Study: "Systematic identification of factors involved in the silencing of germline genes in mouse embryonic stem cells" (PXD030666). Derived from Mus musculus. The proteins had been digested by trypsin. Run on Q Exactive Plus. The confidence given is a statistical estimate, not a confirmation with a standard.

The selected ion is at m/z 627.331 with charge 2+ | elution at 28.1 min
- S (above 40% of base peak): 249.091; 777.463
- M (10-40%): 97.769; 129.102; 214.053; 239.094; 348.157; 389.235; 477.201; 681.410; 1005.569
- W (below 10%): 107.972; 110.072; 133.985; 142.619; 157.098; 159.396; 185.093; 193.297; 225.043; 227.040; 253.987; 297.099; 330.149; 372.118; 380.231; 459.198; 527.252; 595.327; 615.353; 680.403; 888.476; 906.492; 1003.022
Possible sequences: {"TM[Oxidation]VEPPPGKGPK": "90%"}
Modifications: oxidation on M2
Elemental formula: C55H92N14O17S
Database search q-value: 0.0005
Protein match: Echinoderm microtubule-associated protein-like 4 (Eml4, Q3UMY5)
Protein positions: 496-507
Taxon: Mus musculus
Observed mass: 1252.647 Da
Residues whose order the peaks leave open: T1-M2, P6-K12
Annotated peaks:
  680.40 y7
  777.46 y8
  389.24 y8^2
  906.49 y9
  1005.57 y10
  249.09 b2
  348.16 b3
  477.20 b4
  129.10 y1-H2O
  888.48 y9-H2O
  185.09 b2-CH4SO
  330.15 b3-H2O
  459.20 b4-H2O
  595.33 p-CH4SO^2
  380.23 internal-PPGK